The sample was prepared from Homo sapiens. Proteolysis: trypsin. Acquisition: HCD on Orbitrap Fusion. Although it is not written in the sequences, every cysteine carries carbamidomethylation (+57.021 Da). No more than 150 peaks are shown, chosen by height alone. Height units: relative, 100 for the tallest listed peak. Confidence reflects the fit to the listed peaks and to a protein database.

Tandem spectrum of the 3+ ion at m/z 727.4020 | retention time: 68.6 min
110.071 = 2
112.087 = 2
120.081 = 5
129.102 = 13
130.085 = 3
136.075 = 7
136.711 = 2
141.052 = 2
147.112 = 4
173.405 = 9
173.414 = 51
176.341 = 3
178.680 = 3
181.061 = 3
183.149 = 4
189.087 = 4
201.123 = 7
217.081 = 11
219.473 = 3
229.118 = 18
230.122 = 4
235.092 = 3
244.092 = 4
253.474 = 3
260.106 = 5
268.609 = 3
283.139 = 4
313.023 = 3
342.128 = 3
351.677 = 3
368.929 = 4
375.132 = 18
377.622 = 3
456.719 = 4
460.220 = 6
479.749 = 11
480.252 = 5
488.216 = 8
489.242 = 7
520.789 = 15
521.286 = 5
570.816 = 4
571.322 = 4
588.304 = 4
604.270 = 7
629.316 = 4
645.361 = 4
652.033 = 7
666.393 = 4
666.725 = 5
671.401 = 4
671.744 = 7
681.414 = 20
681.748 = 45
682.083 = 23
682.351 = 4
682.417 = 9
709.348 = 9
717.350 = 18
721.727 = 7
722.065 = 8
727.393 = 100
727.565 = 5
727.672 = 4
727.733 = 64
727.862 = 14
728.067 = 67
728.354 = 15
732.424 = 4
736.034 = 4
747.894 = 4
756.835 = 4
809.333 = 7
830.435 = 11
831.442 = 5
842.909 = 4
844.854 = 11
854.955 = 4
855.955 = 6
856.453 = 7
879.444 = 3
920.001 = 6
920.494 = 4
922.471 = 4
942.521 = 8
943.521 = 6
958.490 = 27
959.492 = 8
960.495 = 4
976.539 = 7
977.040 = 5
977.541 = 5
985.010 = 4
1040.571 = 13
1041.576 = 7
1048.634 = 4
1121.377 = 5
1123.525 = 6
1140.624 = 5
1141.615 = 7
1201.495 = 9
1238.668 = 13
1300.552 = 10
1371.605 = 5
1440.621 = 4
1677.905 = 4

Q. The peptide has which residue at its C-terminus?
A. Arginine [R].

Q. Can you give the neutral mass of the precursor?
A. 2179.184 Da, found by subtracting 1.00728 from the m/z and multiplying the difference by 3.

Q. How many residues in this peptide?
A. Its length is 19 residues.

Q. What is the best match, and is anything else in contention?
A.
  VELKDQTKPTPLILDEQGR (high, 99%)

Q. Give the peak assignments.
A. 112.09: imm R-NH3 | 201.12: a2 | 229.12: b2 | 230.12: b2+i | 489.24: y4 | 520.79: y9²⁺ | 521.29: y9²⁺+i | 570.82: b10²⁺ | 571.32: b10²⁺+i | 604.27: y5 | 717.35: y6 | 721.73: prec-NH3³⁺ | 722.07: prec-NH3³⁺+i | 732.42: b13²⁺ | 830.44: y7 | 831.44: y7+i | 855.96: y15²⁺ | 856.45: y15²⁺+i | 920.00: y16²⁺ | 942.52: b8 | 943.52: b8+i | 976.54: y17²⁺ | 977.04: y17²⁺+i | 977.54: y17²⁺+2i | 1040.57: y9 | 1041.58: y9+i | 1140.62: b10 | 1141.62: y10 | 1238.67: y11

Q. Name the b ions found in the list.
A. b2, b8, b10 and b13.

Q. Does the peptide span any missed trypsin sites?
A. n = 1; after K4.

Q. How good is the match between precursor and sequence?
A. The computed m/z is 727.4022; the error is therefore -0.3 ppm.